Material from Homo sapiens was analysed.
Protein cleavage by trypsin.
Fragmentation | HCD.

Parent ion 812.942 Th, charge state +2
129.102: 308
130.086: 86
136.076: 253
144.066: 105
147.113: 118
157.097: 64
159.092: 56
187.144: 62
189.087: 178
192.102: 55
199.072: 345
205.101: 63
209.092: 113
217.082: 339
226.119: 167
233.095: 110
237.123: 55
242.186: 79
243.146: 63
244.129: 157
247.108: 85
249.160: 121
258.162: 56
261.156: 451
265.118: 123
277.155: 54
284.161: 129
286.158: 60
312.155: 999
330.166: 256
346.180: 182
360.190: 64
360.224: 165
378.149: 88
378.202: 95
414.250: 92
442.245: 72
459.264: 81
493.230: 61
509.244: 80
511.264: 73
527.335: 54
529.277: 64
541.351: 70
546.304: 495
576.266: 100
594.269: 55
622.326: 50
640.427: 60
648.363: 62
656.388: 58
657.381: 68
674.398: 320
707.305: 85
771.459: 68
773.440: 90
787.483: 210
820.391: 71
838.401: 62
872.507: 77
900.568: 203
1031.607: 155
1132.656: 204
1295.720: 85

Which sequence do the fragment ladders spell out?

The precursor, m/z 812.942 with charge state 2+, has neutral mass 1623.869 Da.

y series | from C-terminus | start H2O + H+ (19.018):
y1 147.113: +128.095 = K
y2 261.156: +114.043 = N
y3 360.224: +99.068 = V
y4 546.304: +186.080 = W
y5 674.398: +128.094 = K
y6 787.483: +113.085 = L/I
y7 900.568: +113.085 = L/I
y8 1031.607: +131.039 = M
y9 1132.656: +101.049 = T
y10 1295.720: +163.064 = Y
Last y ion to MH+: 329.16 = a stretch of undetermined residues

b series (read from the N-terminus; start 1.007, a proton):
b2 217.082: +216.075 = possibly D + T, or E + S
b3 330.166: +113.084 = L/I
b4 493.230: +163.064 = Y
b 838.401: +345.171 = a stretch of undetermined residues

Result: [gap 216.075]LYTMLLKWVNK, incomplete where a mass is shown. L = Leu or Ile.

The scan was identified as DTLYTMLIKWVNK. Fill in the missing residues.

216.075: DT, 216.075 by calculation
Calculated mass 1623.869 Da; observed 1623.869 Da.

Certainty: very strong
Assigned peaks: y1 147.11, y2 261.16, y3 360.22, y4 546.30, y5 674.40, y6 787.48, y7 900.57, y8 1031.61, y9 1132.66, y10 1295.72, y10^2+ 648.36, b2 217.08, b3 330.17, b4 493.23, b7 838.40, y1-H2O 129.10, y1-NH3 130.09, y2-H2O 243.15, y2-NH3 244.13, y4-NH3 529.28, b2-H2O 199.07, b3-H2O 312.16, b5-H2O 576.27, b6-H2O 707.31, b7-H2O 820.39, a2 189.09, internal-TM-CO 205.10, internal-TM 233.10, internal-YT-CO 237.12, internal-IK 242.19, internal-YT-H2O 247.11, internal-LY-CO 249.16, internal-WV-CO 258.16, internal-YT 265.12, internal-LY 277.16, internal-WV 286.16, internal-TML 346.18, internal-TLY-H2O 360.19, internal-TLY 378.20, internal-KWV 414.25, internal-TMLI 459.26, internal-LYTM 509.24, internal-IKWV 527.34, internal-LIKW 541.35, Imm-Y 136.08, Imm-W 159.09